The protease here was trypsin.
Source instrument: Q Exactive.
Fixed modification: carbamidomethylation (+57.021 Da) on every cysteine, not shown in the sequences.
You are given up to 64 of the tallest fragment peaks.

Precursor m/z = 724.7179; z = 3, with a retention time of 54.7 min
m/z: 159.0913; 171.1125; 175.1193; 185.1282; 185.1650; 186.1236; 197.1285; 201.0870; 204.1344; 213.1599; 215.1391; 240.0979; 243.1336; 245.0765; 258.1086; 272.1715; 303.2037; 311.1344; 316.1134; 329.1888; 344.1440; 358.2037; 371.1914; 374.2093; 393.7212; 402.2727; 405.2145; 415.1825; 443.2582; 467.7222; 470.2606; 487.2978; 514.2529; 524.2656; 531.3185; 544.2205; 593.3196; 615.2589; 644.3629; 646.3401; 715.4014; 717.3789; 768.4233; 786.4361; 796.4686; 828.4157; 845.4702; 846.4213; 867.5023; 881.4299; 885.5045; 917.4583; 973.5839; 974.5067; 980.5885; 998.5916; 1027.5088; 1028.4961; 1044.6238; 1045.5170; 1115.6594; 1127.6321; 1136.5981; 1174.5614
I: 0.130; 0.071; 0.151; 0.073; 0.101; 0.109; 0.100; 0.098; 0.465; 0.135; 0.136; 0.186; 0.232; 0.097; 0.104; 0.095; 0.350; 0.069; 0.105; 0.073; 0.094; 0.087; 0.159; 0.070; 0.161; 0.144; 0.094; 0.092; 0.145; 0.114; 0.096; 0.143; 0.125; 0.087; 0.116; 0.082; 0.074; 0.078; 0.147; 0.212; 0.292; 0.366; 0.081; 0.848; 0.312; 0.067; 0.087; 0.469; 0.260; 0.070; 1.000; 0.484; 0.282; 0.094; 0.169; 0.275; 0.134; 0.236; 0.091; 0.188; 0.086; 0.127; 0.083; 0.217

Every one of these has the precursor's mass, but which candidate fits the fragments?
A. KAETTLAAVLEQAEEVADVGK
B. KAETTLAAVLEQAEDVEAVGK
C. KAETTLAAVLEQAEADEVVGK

C, KAETTLAAVLEQAEADEVVGK. Matches among the b and y ions: 16 for A, 16 for B and 19 for C.

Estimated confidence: very high, 99%
Fragment annotation: int AV at 171.1125; int LA at 185.1282; int VL-CO at 185.1650; y2-H2O at 186.1236; int TL-H2O at 197.1285; int AE at 201.0870; y2 at 204.1344; int VL at 213.1599; int TL at 215.1391; int EQ-H2O at 240.0979; int LE at 243.1336; int DE at 245.0765; int EQ at 258.1086; y3 at 303.2037; int EAD at 316.1134; int DEV at 344.1440; b7²⁺ at 358.2037; int LEQ at 371.1914; b8²⁺ at 393.7212; y4 at 402.2727; int ADEV at 415.1825; b9²⁺ at 443.2582; int VLEQ at 470.2606; b5-NH3 at 514.2529; y5 at 531.3185; b6 at 644.3629; y6 at 646.3401; b7 at 715.4014; y7 at 717.3789; b8-H2O at 768.4233; b8 at 786.4361; y8-H2O at 828.4157; y8 at 846.4213; b9-H2O at 867.5023; b9 at 885.5045; y9 at 917.4583; b10 at 998.5916; y10-H2O at 1027.5088; y10-NH3 at 1028.4961; y10 at 1045.5170; b11 at 1127.6321; y11 at 1174.5614